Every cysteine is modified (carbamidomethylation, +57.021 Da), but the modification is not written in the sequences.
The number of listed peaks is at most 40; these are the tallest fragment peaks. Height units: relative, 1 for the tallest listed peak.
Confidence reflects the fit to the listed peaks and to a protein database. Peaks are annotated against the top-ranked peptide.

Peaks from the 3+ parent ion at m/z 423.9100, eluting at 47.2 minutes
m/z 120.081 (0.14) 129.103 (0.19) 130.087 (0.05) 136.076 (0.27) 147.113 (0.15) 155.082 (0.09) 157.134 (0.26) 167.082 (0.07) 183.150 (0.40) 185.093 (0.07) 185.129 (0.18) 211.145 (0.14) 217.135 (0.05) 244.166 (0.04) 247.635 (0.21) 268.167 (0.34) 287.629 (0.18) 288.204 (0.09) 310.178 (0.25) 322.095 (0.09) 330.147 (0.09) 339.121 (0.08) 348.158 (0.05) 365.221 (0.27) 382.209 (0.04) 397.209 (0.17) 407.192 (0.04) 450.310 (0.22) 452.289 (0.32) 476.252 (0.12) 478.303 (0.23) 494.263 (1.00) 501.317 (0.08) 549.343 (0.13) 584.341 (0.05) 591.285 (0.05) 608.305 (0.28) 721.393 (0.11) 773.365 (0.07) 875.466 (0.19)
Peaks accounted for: 147.113 y1, 310.178 y2, 397.209 y3, 494.263 y4, 247.635 y4^2, 608.305 y5, 721.393 y6, 875.466 y8, 185.129 b2, 452.289 b5, 549.343 b6, 129.103 y1-H2O, 130.087 y1-NH3, 476.252 y4-H2O, 591.285 y5-NH3, 157.134 a2, 155.082 internal GP, 167.082 internal PS-H2O, 183.150 internal PL-CO, 185.093 internal PS, 211.145 internal PL, 268.167 internal PLG, 330.147 internal PSY-H2O, 348.158 internal PSY, 365.221 internal PLGP, 382.209 internal GPLN, 478.303 internal PLGPL, 136.076 imm. Y
Plausible peptides:
1) LAPLGPLNPSYK (confidence 90%)
Mods: none | Chemical formula: C60H96N14O16 | Theoretical neutral mass: 1268.7129 Da | Mass error: -3.7 ppm | Organism: Homo sapiens | Observed mass: 1268.708 Da | Order not shown by the fragments: L1-A2, P3-L4

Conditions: Sample: Homo sapiens. Proteolysis: trypsin. The data were collected using HCD fragmentation.